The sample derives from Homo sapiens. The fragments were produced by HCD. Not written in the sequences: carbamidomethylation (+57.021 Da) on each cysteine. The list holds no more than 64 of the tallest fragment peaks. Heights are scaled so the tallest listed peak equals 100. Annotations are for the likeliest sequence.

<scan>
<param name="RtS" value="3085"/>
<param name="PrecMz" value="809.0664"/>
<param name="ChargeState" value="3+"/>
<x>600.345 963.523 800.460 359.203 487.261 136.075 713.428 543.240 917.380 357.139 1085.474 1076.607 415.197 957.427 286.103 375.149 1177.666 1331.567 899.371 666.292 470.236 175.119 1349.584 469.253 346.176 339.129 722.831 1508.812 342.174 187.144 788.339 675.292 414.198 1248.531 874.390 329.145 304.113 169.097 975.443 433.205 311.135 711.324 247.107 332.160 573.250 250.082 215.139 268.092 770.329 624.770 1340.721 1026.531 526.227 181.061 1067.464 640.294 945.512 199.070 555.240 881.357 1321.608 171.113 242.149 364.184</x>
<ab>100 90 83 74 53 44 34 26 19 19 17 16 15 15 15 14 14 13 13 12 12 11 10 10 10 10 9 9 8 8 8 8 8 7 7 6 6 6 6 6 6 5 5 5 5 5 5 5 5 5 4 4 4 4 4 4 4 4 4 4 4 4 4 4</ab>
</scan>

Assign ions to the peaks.
136.075 (immonium Y), 169.097 (internal-AP), 175.119 (y1), 187.144 (internal-TL-CO), 199.070 (b2-H2O), 215.139 (internal-TL), 242.149 (internal-IQ), 286.103 (b3-H2O), 304.113 (b3), 332.160 (internal-PAY), 342.174 (y3-NH3), 346.176 (internal-LYS-H2O), 357.139 (b4-H2O), 359.203 (y3), 364.184 (internal-LYS), 375.149 (b4), 414.198 (internal-PTSQ), 433.205 (internal-PAYT), 469.253 (y4-H2O), 470.236 (y4-NH3), 487.261 (y4), 543.240 (internal-PTSQE), 555.240 (b6-H2O), 573.250 (b6), 600.345 (y5), 640.294 (internal-PTSQEP), 713.428 (y6), 770.329 (b8-H2O), 788.339 (b8), 800.460 (y7), 899.371 (b9-H2O), 917.380 (b9), 945.512 (y8-H2O), 963.523 (y8), 1067.464 (b11-H2O), 1076.607 (y9), 1085.474 (b11), 1177.666 (y10), 1248.531 (b12), 1331.567 (b13-H2O), 1340.721 (y11), 1349.584 (b13), 1508.812 (y13)

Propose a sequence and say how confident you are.
Q[+0.9840]SSAPTSQEPAYTLYSLIQPSR
Probability: 99%

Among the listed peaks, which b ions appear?
b3, b4, b6, b8, b9, b11, b12 and b13.